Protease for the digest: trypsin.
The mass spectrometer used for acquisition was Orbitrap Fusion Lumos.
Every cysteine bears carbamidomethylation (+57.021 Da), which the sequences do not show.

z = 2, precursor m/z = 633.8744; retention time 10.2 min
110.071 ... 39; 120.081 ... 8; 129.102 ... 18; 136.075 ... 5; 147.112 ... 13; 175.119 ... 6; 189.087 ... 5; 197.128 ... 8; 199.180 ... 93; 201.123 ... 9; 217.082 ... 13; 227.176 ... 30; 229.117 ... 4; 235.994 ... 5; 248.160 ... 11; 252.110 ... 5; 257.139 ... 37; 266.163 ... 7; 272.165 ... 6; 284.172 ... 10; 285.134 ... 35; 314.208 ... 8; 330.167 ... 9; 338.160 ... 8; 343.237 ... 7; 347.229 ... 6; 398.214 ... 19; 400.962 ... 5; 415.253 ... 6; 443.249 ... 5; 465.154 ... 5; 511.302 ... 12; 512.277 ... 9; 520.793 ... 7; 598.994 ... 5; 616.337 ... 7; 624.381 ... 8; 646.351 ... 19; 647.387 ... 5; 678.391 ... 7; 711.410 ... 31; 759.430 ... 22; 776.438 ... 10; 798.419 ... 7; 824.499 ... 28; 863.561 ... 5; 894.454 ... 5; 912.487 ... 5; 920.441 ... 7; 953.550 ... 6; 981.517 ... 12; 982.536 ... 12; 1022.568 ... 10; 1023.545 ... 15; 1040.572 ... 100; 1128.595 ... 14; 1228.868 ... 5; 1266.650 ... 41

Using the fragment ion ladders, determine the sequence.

Charge 2+ and m/z 633.8744 put the neutral mass of the precursor at 1265.734 Da.

The y series goes from the C-terminus, and its starting value is water plus a proton (19.018):
y1 147.112: +128.094 = K
y2 284.172: +137.060 = H
y3 398.214: +114.042 = N
y4 511.302: +113.088 = L/I
y5 624.381: +113.079 = L/I
y6 711.410: +87.029 = S
y7 824.499: +113.089 = L/I
y8 953.550: +129.051 = E
y9 1040.572: +87.022 = S
What remains between the final y ion and the whole peptide (MH+)? 226.17 = a mass that would fit L/I + L/I

b series | from N-terminus | start H+ (1.007):
b2 227.176: +226.169 = a mass that would fit L/I + L/I
b3 314.208: +87.032 = S
b4 443.249: +129.041 = E

Putting the steps together: <226.169>SELSLLNHK. This is not a full sequence. Any L could be I.

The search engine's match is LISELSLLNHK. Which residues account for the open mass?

226.169 Da is LI, whose residues add up to 226.168.
Peptide mass: 1265.734 Da (calculated).

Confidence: 99%
Peak assignments: 147.112 y1, 284.172 y2, 398.214 y3, 511.302 y4, 624.381 y5, 711.410 y6, 824.499 y7, 953.550 y8, 1040.572 y9, 520.793 y9^2, 227.176 b2, 314.208 b3, 443.249 b4, 129.102 y1-18, 266.163 y2-18, 1022.568 y9-18, 1023.545 y9-17, 512.277 y9-17^2, 199.180 a2, 415.253 a4, 189.087 SE-28 internal, 201.123 IS internal, 217.082 SE internal, 252.110 NH internal, 330.167 ISE internal, 110.071 imm(H)